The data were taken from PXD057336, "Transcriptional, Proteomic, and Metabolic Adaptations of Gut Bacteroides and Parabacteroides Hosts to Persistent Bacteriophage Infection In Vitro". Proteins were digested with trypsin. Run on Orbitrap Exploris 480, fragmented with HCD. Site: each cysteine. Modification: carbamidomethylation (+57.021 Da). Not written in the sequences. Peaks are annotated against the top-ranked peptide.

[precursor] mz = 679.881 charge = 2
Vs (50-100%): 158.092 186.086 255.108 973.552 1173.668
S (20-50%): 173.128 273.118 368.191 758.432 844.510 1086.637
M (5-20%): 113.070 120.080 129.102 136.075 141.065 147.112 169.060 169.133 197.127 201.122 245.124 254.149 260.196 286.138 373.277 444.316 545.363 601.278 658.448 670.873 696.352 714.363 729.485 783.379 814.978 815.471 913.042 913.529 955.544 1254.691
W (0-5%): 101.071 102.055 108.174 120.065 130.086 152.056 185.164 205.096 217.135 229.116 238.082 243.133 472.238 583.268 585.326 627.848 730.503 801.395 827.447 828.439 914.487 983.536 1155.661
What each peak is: 147.11 -> y1 +K, 260.20 -> y2 +L, 373.28 -> y3 +I, 444.32 -> y4 +A, 545.36 -> y5 +T, 658.45 -> y6 +L, 729.49 -> y7 +A, 844.51 -> y8 +D, 973.55 -> y9 +E, 1086.64 -> y10 +I, 1173.67 -> y11 +S, 186.09 -> b2 +NA, 273.12 -> b3 +S, 129.10 -> y1-H2O, 130.09 -> y1-NH3, 955.54 -> y9-H2O, 1155.66 -> y11-H2O, 169.06 -> b2-NH3, 255.11 -> b3-H2O, 368.19 -> b4-H2O, 158.09 -> a2, 245.12 -> a3, 670.87 -> prec-H2O++, 173.13 -> SI-CO internal, 201.12 -> SI internal, 243.13 -> IE internal, 102.06 -> E immonium
Interpretation: NASIEDALTAILK
Chance of being right: 0.99
Other contenders: none in contention
Modified residues: none | Theoretical neutral mass: 1357.7453 Da | Explained intensity: 75% | Bond coverage: 11 of 12 | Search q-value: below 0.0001